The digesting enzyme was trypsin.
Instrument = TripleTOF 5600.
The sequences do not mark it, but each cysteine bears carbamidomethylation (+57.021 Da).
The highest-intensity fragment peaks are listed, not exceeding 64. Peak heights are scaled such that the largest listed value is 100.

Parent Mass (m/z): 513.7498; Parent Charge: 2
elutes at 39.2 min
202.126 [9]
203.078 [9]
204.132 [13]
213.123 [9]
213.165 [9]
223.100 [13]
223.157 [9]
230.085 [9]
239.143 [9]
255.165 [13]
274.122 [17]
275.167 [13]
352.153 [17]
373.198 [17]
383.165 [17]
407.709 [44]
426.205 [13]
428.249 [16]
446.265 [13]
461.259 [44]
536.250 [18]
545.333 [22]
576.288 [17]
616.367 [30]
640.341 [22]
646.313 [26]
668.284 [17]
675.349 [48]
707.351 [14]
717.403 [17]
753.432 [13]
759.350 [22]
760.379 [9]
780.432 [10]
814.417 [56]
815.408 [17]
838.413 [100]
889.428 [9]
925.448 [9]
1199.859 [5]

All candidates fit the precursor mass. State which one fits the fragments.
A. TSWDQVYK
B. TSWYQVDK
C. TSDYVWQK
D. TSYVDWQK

Candidate D. Matched b and y ions: 2 for A, 2 for B, 4 for C and 7 for D.

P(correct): 99%
Peak labels: 275.167 y2, 461.259 y3, 576.288 y4, 675.349 y5, 838.413 y6, 925.448 y7, 352.153 b3